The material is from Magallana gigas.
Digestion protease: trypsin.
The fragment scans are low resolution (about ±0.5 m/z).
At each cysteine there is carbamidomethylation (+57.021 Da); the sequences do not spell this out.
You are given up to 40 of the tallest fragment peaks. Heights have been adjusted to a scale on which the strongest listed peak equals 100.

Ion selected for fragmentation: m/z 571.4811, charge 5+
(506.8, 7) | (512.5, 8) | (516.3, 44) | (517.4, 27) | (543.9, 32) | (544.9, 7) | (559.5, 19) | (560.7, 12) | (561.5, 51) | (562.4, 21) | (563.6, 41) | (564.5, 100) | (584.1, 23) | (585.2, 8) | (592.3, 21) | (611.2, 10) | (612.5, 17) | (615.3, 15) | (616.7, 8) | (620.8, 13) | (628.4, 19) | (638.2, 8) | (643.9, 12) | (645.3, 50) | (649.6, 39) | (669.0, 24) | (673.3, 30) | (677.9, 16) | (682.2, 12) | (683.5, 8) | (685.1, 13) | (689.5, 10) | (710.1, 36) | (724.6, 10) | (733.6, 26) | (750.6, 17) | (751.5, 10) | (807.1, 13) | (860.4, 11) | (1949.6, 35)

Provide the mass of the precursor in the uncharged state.
2852.369 Da, found by subtracting 1.00728 from the m/z and multiplying the difference by 5.

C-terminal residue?
Lysine, symbol K.

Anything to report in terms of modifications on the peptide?
No, there is none to report.

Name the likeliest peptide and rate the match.
QMDNLWHTTNIYLHPTIHQYAEK, confident

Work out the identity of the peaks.
543.9	y_9++
564.5	b_9++
584.1	b_5-H2O+ or b_14-H2O+++
612.5	y_10++ or b_10-H2O++
638.2	y_5+
643.9	y_16+++
669.0	y_11++ or b_11-H2O++
677.9	b_11++
683.5	y_17-H2O+++
689.5	y_17+++
750.6	y_12++ or b_12-H2O++
807.1	y_13++ or b_13-H2O++
860.4	b_21+++

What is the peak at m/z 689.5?
m/z 689.5 is due to y_17+++, that is, the last 17 residues (HTTNIYLHPTIHQYAEK), charge 3+.